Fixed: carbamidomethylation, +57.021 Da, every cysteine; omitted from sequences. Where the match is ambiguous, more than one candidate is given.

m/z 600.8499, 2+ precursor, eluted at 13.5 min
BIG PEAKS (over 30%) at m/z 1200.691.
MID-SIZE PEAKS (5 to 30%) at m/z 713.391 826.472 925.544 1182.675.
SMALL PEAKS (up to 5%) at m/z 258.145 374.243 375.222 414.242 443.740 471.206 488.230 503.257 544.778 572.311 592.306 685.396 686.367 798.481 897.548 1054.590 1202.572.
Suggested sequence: RTDNLILVEK
Assignment confidence: 0.90
Elemental formula: C52H93N15O17
Calculated mass: 1199.6874 Da
Mass error: -1.8 ppm
Share of listed intensity explained: 88%
Cleavages seen: 4 of 9
Source protein: Vacuolar protein sorting-associated protein 20 (VPS20, Q04272)
Precursor neutral mass: 1199.685 Da
Stretches of unproven order: R1-I6
Marked peaks:
mz,ion
258.145,y2-H2O
375.222,y3
685.396,a6
713.391,b6
798.481,a7
826.472,b7
897.548,a8
925.544,b8
1054.590,b9
1200.691,p

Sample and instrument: The sample originates from Saccharomyces cerevisiae. Vacuoles were isolated from wild-type and vps35 deletion Saccharomyces cerevisiae grown to stationary phase and analysed by label-free proteomics. The aim was to identify retromer cargoes that accumulate in vacuoles when the retromer subunit Vps35 is missing. Conditions of this sample: strain: BY4741; material: isolated vacuoles; genotype: vps35 deletion; time: stationary phase. Peptides were generated by digestion with trypsin. Instrument | timsTOF Pro.